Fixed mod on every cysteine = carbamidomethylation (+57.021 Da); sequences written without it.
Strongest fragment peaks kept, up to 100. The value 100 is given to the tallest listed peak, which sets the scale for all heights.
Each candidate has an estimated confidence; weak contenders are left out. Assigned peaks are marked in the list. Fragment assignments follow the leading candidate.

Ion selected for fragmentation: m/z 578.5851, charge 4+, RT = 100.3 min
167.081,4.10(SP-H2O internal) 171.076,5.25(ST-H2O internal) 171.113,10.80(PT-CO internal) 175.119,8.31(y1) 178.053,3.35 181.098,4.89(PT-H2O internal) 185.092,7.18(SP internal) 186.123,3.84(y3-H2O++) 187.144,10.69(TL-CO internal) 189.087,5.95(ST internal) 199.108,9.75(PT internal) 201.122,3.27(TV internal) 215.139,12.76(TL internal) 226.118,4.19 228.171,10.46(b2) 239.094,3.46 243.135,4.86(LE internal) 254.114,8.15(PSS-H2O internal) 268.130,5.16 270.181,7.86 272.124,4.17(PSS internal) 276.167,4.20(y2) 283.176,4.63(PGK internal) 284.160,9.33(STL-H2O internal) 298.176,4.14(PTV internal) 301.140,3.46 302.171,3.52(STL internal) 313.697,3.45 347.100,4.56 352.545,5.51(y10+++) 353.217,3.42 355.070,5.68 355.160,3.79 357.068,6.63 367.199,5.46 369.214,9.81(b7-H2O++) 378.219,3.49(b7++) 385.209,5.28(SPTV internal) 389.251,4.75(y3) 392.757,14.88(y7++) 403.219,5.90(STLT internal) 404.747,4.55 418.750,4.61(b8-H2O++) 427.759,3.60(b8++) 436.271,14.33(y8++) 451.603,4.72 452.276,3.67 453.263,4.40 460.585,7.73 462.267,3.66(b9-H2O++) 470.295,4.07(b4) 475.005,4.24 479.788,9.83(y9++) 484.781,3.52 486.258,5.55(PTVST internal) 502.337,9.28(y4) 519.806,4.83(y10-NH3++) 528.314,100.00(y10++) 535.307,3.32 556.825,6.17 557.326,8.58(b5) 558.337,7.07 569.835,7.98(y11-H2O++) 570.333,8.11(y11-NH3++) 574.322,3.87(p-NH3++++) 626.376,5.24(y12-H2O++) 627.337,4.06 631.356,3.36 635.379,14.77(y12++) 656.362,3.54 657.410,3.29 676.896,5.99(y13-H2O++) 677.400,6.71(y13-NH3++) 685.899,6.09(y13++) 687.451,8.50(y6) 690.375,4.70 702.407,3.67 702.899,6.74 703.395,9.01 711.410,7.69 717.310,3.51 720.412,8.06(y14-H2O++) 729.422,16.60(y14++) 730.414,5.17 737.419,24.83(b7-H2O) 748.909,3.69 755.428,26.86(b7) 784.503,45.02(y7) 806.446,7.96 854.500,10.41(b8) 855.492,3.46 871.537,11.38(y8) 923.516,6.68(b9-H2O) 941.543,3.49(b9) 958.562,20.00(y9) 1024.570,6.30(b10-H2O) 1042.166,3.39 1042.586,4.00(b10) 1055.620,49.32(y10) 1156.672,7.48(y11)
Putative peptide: VKLESPTVSTLTPSSPGKLLTR
Reliability: 99%
Runners-up: none found
Formula: C102H179N27O33; Cleavages seen: 17 of 21; From protein: Pyrroline-5-carboxylate reductase 2 (PYCR2, Q96C36); Location: 290-311; Taxon: Homo sapiens; Observed mass: 2310.311 Da; Order not shown by the fragments: V1-K2, L3-E4, P6-T7, G17-K18

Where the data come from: The study's record names Homo sapiens and Mus musculus. Digestion protease: trypsin. The data come from Q Exactive.